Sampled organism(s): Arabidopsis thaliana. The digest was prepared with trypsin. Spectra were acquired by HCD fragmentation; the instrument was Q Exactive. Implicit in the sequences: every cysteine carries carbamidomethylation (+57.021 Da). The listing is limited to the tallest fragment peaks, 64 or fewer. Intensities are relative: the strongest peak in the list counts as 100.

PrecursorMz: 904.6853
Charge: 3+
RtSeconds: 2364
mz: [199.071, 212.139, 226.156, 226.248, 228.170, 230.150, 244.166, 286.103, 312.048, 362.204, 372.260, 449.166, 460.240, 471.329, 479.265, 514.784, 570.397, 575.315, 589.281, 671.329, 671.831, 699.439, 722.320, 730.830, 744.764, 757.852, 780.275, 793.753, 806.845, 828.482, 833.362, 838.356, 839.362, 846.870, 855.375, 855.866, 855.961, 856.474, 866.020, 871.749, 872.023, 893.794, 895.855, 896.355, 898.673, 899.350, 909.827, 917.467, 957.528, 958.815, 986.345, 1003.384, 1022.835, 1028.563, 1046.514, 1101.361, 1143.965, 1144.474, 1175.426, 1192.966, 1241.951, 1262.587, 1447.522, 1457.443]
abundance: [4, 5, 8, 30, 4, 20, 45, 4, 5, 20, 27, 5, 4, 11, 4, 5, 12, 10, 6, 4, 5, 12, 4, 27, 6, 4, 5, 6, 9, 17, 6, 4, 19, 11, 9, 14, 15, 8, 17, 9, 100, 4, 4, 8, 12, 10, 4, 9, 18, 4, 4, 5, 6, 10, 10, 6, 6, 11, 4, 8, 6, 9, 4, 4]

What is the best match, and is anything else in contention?
TKTEES[Phospho]DDDGDDS[Phospho]EAEEEVVKPK
Reliability: high
Alternative assignments: n/a

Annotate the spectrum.
872.023 [prec-H3PO4+++], 244.166 [y2], 372.260 [y3], 230.150 [b2], 957.528 [y8], 828.482 [y7], 898.673 [prec-H2O+++], 699.439 [y6], 570.397 [y5], 471.329 [y4], 1028.563 [y9], 226.156 [y2-H2O], 1192.966 [y21-H3PO4++], 1241.951 [y21++], 793.753 [b14-H3PO4++], 589.281 [b5], 1022.835 [b18-H3PO4++], 1101.361 [b9], 514.784 [y9++], 671.831 [y12-H3PO4++ M+1], 1003.384 [b9-H3PO4], 212.139 [b2-H2O], 1175.426 [b11-H3PO4], 893.794 [b16-H3PO4++], 671.329 [y12-H3PO4++], 460.240 [b4], 228.170 [int(VK)], 479.265 [y8++]

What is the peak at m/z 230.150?
Identity of m/z 230.150: b2 - the first 2 residues (TK), charge 1+.

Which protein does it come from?
Formamidopyrimidine-DNA glycosylase (FPG1, O80358), residues 339 to 361 (other genes whose proteins hold it: 4).

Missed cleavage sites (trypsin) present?
Yes; the enzyme missed 1, after K2.

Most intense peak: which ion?
You are looking at prec-H3PO4+++ at m/z 872.023, which corresponds to the whole peptide after loss of phosphoric acid.